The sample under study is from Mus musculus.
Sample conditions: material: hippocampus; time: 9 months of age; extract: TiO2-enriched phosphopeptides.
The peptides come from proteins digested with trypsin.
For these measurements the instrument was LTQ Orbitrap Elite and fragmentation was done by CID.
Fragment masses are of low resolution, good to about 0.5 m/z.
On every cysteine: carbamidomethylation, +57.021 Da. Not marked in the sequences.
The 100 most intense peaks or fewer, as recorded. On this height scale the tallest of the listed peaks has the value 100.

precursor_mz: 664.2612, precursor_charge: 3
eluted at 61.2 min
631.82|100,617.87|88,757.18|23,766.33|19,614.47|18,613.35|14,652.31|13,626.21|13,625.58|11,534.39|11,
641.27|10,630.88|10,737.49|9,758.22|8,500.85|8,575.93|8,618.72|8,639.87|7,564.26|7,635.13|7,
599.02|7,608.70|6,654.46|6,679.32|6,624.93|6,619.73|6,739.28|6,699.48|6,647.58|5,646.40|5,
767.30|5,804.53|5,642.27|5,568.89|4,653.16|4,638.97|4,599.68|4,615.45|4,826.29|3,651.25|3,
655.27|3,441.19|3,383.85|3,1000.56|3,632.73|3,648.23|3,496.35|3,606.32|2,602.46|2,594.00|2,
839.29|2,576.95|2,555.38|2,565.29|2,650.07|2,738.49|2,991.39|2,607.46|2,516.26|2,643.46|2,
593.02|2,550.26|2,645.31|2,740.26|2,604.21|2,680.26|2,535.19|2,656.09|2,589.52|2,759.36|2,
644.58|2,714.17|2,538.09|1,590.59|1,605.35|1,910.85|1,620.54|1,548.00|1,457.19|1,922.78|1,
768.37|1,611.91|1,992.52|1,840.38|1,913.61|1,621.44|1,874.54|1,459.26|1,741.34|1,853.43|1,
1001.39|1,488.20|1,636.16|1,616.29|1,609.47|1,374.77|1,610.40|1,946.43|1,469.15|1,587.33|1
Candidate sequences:
#1 ESS[+79.9663]PLYS[+79.9663]PGFSDSTSAAK: moderate
#2 ES[+79.9663]SPLYS[+79.9663]PGFSDSTSAAK: very weak
Source protein: Microtubule-associated protein 1B (Map1b, P14873); Location: 1787-1804; Species: Mus musculus
Assignments under the best match: 534.39 [y11++], 613.35 [b10++], 617.87 [y12++], 631.82 [parent-H3PO4+++], 679.32 [y7], 680.26 [y7 iso1], 739.28 [b6-H2O], 740.26 [b6-H2O iso1], 757.18 [b6], 758.22 [b6 iso1], 766.33 [y8], 767.30 [y8 iso1], 826.29 [b7-H3PO4]